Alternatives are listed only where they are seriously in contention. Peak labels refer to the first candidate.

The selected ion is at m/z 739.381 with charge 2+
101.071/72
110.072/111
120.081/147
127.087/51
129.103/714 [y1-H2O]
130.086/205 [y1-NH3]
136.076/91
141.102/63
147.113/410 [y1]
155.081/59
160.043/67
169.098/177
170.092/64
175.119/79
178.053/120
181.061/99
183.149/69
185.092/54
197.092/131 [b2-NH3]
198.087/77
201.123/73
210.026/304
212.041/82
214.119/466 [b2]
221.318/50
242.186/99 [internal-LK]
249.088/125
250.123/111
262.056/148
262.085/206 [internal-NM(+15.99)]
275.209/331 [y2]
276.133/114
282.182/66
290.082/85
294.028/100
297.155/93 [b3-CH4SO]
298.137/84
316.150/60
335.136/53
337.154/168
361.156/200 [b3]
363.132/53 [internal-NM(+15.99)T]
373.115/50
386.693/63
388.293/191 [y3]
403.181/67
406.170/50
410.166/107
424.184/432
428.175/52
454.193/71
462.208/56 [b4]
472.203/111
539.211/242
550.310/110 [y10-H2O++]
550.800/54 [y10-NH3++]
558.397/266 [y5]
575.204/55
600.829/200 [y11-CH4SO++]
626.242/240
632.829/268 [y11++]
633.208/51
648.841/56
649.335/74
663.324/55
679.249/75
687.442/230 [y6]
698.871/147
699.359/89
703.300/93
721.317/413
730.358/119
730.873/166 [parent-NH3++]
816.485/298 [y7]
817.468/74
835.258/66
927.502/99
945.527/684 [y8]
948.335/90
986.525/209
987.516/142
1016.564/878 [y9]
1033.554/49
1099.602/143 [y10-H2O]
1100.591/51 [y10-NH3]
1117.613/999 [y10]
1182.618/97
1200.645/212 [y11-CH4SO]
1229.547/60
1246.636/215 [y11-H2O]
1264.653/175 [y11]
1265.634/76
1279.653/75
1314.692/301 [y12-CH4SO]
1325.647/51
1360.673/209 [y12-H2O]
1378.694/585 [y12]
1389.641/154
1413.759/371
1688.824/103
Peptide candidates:
#1 VNM(+15.99)TAEEEGLLKK [secure, 99%]
Modified residues: oxidation on M3
Formula: C62H108N16O23S
Intensity explained: 55%
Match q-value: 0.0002
Protein match: L-lactate dehydrogenase C chain (Ldhc, P00342)
Residues: 306-318
Protein's organism: Mus musculus
Observed mass: 1476.747 Da
Order taken from the database: G9-L10

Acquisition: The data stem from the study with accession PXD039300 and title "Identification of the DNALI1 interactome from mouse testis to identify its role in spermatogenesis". Sample source (organism): Mus musculus. Testis lysate immunoprecipitated with anti-DNALI1 antibody and protein A/G beads; eluates acetone-precipitated, trypsin-digested; nanoLC on C18 PepMap 25 cm column, 53 min gradient, Orbitrap Fusion, HCD data-dependent acquisition. The sample: material: testis; genotype: wild type; treatment: anti-DNALI1 immunoprecipitation; extract: anti-DNALI1 immunoprecipitate; method: Orbitrap Fusion HCD DDA. Proteolytic enzyme: trypsin. These are deconvoluted peaks, so an ion of higher charge, the precursor included, can appear at its 1+ m/z.